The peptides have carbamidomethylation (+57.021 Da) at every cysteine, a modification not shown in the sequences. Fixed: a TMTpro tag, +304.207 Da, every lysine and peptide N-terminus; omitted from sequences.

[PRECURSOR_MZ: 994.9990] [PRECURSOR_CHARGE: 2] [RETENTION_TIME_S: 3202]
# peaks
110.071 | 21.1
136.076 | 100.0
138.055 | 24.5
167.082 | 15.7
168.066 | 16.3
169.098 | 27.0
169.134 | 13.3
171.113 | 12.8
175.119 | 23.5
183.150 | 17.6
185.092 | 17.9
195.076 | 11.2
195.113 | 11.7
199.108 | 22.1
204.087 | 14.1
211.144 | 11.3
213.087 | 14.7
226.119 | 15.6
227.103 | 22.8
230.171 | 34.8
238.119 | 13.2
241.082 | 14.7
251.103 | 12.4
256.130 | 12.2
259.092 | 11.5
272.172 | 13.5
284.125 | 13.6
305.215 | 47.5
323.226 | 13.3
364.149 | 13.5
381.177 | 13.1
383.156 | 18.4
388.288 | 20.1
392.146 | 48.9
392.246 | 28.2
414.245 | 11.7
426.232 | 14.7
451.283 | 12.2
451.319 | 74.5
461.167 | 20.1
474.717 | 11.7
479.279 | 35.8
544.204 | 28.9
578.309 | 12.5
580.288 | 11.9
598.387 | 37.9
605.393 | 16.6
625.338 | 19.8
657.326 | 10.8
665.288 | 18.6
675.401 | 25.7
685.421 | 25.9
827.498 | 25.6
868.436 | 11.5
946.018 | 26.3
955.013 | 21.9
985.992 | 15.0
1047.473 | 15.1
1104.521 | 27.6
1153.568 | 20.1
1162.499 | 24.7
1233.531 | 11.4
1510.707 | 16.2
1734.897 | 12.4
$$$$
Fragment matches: 136.08 is immonium Y, 305.22 is intact tag, 392.25 is b1, 451.28 is a2, 451.32 is y1, 479.28 is b2, 598.39 is y2, 675.40 is b4, 685.42 is y3, 827.50 is y5, 946.02 is p-H3PO4++, 985.99 is p-H2O++, 1047.47 is b6, 1162.50 is b7, 1233.53 is b8, 1510.71 is y10
Peptide call: SSPVY[+79.9663]EDAASFK
Probability: 0.99
Modifications: phosphorylation on Y5 | Theoretical neutral mass: 1987.9789 Da | Error: +2.3 ppm | Backbone bonds with an ion: 9 of 11 | Protein match: Src substrate cortactin (CTTN, Q14247) | Residues: 417-428 | Protein's organism: Homo sapiens | Measured neutral mass: 1987.983 Da | Cleavage: one end was not made by the enzyme | Order not shown by the fragments: P3-V4, Y5-E6

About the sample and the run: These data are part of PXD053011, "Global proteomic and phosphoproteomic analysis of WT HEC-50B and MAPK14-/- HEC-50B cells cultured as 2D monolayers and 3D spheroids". The sample was prepared from Homo sapiens. Recorded for this sample: strain: HEC-50B; material: cells; time: 12 days culture; extract: phosphopeptides (Fe-NTA enrichment); mixed conditions: wild type and MAPK14 knockout, 2D monolayer and 3D spheroid; fraction: 1. Enzymatic digestion was performed using trypsin. Instrument: Orbitrap Exploris 480, HCD.